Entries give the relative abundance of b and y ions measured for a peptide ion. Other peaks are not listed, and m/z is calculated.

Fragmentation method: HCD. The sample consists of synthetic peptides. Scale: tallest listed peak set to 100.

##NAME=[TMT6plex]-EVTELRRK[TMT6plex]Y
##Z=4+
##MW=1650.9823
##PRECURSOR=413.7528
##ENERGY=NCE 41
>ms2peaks
182.081  3% = y1
322.213  13% = y5^3
348.224  4% = y3^2
359.213  100% = b1
371.891  1% = b7^3
398.910  1% = y7^3
431.933  3% = y8^3
458.281  38% = b2
479.282  3% = b6^2
482.816  2% = y5^2
539.339  19% = y2
559.329  17% = b3
597.861  5% = y7^2
647.396  4% = y8^2
688.371  14% = b4
695.440  1% = y3
801.456  2% = b5
957.557  1% = b6

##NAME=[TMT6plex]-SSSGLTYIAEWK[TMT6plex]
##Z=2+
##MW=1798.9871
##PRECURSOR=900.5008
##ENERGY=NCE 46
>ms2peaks
317.202  42% = b1
376.276  44% = y1
404.234  31% = b2
491.266  39% = b3
548.288  100% = b4
562.355  37% = y2
661.372  73% = b5
691.398  13% = y3
762.435  87% = y4
875.519  3% = y5
925.483  33% = b7
1038.582  11% = y6
1109.604  5% = b9
1238.647  2% = b10

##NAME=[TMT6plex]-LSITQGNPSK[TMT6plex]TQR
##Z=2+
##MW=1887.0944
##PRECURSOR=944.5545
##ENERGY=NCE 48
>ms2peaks
175.119  37% = y1
303.178  9% = y2
343.254  83% = b1
404.225  8% = y3
430.286  100% = b2
473.288  3% = y6^2
543.370  21% = b3
644.418  14% = b4
761.483  4% = y4
772.477  7% = b5
829.498  6% = b6
943.541  6% = b7
945.568  10% = y6
1116.632  3% = y8

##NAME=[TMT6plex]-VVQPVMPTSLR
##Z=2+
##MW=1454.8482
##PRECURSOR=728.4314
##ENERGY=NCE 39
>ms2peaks
175.119  44% = y1
288.203  4% = y2
329.239  100% = b1
375.235  3% = y3
428.307  67% = b2
556.366  70% = b3
573.336  23% = y5
653.418  5% = b4
704.376  11% = y6
752.487  32% = b5
803.444  6% = y7
883.527  29% = b6
900.497  88% = y8
1028.556  29% = y9
1127.624  56% = y10
1281.744  8% = b10

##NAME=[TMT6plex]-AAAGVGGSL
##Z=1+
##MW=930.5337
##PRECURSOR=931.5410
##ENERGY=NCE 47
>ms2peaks
132.102  2% = y1
219.134  3% = y2
301.207  100% = b1
372.244  73% = b2
443.282  40% = b3
500.303  29% = b4
599.371  2% = b5
656.393  1% = b6

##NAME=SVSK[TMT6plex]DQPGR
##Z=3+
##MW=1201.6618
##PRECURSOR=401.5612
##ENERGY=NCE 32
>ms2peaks
165.100  2% = y3^2
175.119  16% = y1
187.108  12% = b2
232.140  2% = y2
274.140  1% = b3
329.193  38% = y3
457.252  23% = y4
465.272  10% = y6^2
508.788  100% = y7^2
558.322  2% = y8^2
572.279  12% = y5
631.398  1% = b4
746.425  2% = b5

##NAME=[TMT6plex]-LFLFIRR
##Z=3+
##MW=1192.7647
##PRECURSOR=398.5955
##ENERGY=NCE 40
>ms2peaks
166.114  1% = y2^2
175.119  87% = y1
222.656  3% = y3^2
296.190  4% = y4^2
331.220  4% = y2
343.254  100% = b1
352.732  6% = y5^2
426.266  9% = y6^2
444.304  4% = y3
490.323  74% = b2
591.373  6% = y4
603.407  21% = b3
704.457  4% = y5
750.475  4% = b4
851.525  3% = y6

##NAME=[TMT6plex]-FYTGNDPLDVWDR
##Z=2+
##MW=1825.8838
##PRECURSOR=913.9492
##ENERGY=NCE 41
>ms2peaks
175.119  100% = y1
290.146  9% = y2
377.239  58% = b1
476.225  11% = y3
540.302  29% = b2
575.294  90% = y4
641.350  15% = b3
690.321  6% = y5
698.371  11% = b4
803.405  2% = y6
812.414  15% = b5
900.457  99% = y7
927.441  53% = b6
1024.494  2% = b7
1137.578  2% = b8
1186.549  2% = y10
1252.605  9% = b9
1287.596  1% = y11
1450.660  2% = y12

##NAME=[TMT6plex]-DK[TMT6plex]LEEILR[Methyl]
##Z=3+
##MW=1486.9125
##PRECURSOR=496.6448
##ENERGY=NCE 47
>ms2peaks
189.135  100% = y1
302.219  7% = y2
345.197  31% = b1
351.731  12% = b2^2
408.273  11% = b3^2
415.303  13% = y3
472.794  55% = b4^2
537.316  46% = b5^2
544.345  17% = y4
572.369  9% = y7^2
593.858  3% = b6^2
673.388  10% = y5
786.472  9% = y6
815.539  2% = b3
944.582  2% = b4
1073.624  2% = b5